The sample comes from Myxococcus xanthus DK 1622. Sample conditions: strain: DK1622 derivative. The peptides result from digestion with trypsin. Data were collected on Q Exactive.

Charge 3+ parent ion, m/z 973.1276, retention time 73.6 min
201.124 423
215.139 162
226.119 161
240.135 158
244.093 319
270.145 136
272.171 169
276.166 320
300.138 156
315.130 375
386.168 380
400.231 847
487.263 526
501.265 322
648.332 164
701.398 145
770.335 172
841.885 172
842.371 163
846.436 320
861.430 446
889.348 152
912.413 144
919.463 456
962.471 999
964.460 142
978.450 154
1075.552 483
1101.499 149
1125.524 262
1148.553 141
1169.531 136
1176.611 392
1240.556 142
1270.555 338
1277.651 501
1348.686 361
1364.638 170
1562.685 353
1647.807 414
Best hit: QDAAPSAEAAQETPAMATTLTC[+57.0215]TLSGPAR [98%]
Mods: carbamidomethylation on C22 | Chemical formula: C119H197N35O46S2 | Theoretical neutral mass: 2916.3593 Da | Precursor mass error: +0.6 ppm | Share of listed intensity explained: 67% | Bond coverage: 15 of 28 | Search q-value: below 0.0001 | Protein: Extracellular protease domain protein (MXAN_6539, Q1CY62) | Protein positions: 27-55 | Residues the ladder does not order: Q1-D2, P5-E8, Q11-T13, P14-M16, T23-L24, G26-R29
Labelled peaks:
201.124 423 LS internal
215.139 162 TL internal
226.119 161 GPA internal
240.135 158 AAP internal
244.093 319 b2
270.145 136 TPA internal
272.171 169 ?
276.166 320 ?
300.138 156 PAM internal
315.130 375 b3
386.168 380 b4
400.231 847 y4
487.263 526 y5
501.265 322 ?
648.332 164 ?
701.398 145 y7
770.335 172 b8
841.885 172 ?
842.371 163 ?
846.436 320 ?
861.430 446 y8
889.348 152 ?
912.413 144 b10
919.463 456 ?
962.471 999 y9
964.460 142 ?
978.450 154 ?
1075.552 483 y10
1101.499 149 ?
1125.524 262 ?
1148.553 141 ?
1169.531 136 ?
1176.611 392 y11
1240.556 142 ?
1270.555 338 b13
1277.651 501 y12
1348.686 361 y13
1364.638 170 ?
1562.685 353 ?
1647.807 414 y16